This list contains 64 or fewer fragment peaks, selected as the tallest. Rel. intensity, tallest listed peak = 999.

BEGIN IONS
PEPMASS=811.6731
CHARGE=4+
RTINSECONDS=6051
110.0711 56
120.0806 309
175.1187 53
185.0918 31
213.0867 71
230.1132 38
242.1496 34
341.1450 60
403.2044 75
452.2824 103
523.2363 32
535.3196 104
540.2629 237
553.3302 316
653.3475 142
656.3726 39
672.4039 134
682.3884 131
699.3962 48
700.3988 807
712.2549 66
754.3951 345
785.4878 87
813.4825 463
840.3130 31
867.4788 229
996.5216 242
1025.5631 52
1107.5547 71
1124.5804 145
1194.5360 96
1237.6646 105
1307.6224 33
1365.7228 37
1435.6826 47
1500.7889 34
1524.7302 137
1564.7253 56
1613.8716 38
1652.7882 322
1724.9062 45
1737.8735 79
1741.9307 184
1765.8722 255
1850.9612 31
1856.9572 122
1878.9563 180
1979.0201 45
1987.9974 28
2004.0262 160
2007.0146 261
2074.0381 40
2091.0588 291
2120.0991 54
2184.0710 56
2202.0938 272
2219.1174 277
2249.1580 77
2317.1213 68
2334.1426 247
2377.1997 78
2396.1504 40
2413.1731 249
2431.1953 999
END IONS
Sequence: (+304.21)-FTFIPDQSFDQLLQLQEITLHNNR with a sodium ion in place of a proton (+21.982 Da) (unlocalised)
Confidence in the match: highly likely, 90%
Precursor neutral mass: 3242.663 Da
What each peak is:
| m/z | ion |
|---|---|
| 175.1187 | y1+ |
| 403.2044 | y3+ |
| 540.2629 | y4+ |
| 653.3475 | y5+ |
| 754.3951 | y6+ |
| 867.4788 | y7+ |
| 996.5216 | y8+ |
| 1124.5804 | y9+ |
| 1237.6646 | y10+ |
| 1365.7228 | y11+ |
| 1856.9572 | y15+ |
| 2004.0262 | y16+ |
| 2091.0588 | y17+ |
| 2219.1174 | y18+ |
| 2334.1426 | y19+ |
| 2431.1953 | y20+ |
| 452.2824 | b1+ |
| 553.3302 | b2+ |
| 700.3988 | b3+ |
| 813.4825 | b4+ |
| 1025.5631 | b6+ |
| 1524.7302 | b10+ |
| 1652.7882 | b11+ |
| 1765.8722 | b12+ |
| 1878.9563 | b13+ |
| 2007.0146 | b14+ |
| 2120.0991 | b15+ |
| 2377.1997 | b17+ |
| 523.2363 | y4-NH3+ |
| 1107.5547 | y9-NH3+ |
| 2074.0381 | y17-NH3+ |
| 2202.0938 | y18-NH3+ |
| 2317.1213 | y19-NH3+ |
| 2413.1731 | y20-H2O+ |
| 535.3196 | b2-H2O+ |
| 682.3884 | b3-H2O+ |
| 672.4039 | a3+ |
| 785.4878 | a4+ |
| 1737.8735 | a12+ |
| 1850.9612 | a13+ |
| 1979.0201 | a14+ |
| 185.0918 | int. PD-CO |
| 213.0867 | int. PD |
| 242.1496 | int. QL |
| 341.1450 | int. PDQ |
| 712.2549 | int. PDQSFD(+21.98) |
| 110.0711 | H immonium |
| 120.0806 | F immonium |

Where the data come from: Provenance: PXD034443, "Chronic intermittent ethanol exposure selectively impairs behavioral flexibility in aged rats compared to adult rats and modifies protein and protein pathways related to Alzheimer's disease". Material from Rattus norvegicus was analysed. Conditions of this sample: material: hippocampus; time: aged (70 weeks old at start); tmt mix: ethanol gavage and water gavage rats; fraction: 12. Digestion protease: trypsin. Acquired on Q Exactive HF.